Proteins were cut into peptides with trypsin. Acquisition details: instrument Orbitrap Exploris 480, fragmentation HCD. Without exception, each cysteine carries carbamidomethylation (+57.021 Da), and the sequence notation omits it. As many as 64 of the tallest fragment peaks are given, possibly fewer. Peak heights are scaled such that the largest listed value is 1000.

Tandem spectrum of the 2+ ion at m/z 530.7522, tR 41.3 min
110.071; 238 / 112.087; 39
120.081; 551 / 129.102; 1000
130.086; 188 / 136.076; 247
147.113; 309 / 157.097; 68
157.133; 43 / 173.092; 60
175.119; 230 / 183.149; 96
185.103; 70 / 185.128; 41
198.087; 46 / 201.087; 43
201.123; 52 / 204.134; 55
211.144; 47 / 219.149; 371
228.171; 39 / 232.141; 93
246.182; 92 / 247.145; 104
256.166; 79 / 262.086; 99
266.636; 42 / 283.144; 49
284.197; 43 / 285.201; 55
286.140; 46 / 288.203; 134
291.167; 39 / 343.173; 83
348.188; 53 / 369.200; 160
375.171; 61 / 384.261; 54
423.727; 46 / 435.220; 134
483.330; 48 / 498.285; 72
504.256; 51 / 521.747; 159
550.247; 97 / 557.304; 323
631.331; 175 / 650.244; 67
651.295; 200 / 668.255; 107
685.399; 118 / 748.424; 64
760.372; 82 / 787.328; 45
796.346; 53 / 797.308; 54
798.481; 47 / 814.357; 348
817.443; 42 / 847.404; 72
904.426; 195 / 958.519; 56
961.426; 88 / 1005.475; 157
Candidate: VFYTDSGSGK, secure
Monoisotopic mass: 1059.4873 Da
Precursor mass error: +2.4 ppm
Order not fixed by the main ion series: none
Interpreted peaks: y1-H2O 129.102, immonium F 120.081, a2 219.149, y8 814.357, y1 147.113, immonium Y 136.076, y7 651.295, y1-NH3 130.086, prec-H2O^2 521.747, y5 435.220, b2 247.145, y6 550.247, y9 961.426, y2 204.134, y8-H2O 796.346, y4 348.188, y3 291.167
Looks chimeric with: M(ox)NIKPLGDR (2+), giving y1 175.119, b2 262.086, b3 375.171, y5 557.304, y6 685.399, y7 798.481